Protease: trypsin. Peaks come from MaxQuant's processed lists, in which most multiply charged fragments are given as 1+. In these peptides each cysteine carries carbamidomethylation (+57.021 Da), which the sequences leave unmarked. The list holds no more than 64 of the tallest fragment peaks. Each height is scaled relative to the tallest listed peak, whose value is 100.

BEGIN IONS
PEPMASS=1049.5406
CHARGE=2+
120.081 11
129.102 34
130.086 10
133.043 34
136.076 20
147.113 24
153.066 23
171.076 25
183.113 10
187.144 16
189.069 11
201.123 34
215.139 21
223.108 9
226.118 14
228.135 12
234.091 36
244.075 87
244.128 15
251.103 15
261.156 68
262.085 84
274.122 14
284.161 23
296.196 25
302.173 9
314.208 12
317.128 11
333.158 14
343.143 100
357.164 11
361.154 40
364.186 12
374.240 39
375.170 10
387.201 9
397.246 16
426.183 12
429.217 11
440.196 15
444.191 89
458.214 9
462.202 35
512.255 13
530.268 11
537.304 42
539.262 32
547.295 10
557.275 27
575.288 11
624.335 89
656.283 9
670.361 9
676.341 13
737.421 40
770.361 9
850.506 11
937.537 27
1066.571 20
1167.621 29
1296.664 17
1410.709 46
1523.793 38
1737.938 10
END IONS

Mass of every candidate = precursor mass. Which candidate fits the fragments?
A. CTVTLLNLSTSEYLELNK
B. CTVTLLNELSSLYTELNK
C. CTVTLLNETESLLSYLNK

Option C.

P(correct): 0.99
Peak labels: y1-H2O at 129.102, y1-NH3 at 130.086, a1 at 133.043, imm. Y at 136.076, y1 at 147.113, internal TV-H2O at 183.113, internal TL-CO at 187.144, internal TV at 201.123, internal TL at 215.139, internal SY-CO at 223.108, internal LN at 228.135, a2 at 234.091, b2-H2O at 244.075, y2-NH3 at 244.128, internal SY at 251.103, y2 at 261.156, b2 at 262.085, internal TVT-H2O at 284.161, internal VTL-H2O at 296.196, internal TVT at 302.173, internal VTL at 314.208, a3 at 333.158, b3-H2O at 343.143, b3 at 361.154, internal LSY at 364.186, y3 at 374.240, b4-H2O at 444.191, b4 at 462.202, y4 at 537.304, a5 at 547.295, b5-H2O at 557.275, b5 at 575.288, y5 at 624.335, b6-H2O at 670.361, y6 at 737.421, y7 at 850.506, y8 at 937.537, y9 at 1066.571, y10 at 1167.621, y11 at 1296.664, y12 at 1410.709, y13 at 1523.793, y15 at 1737.938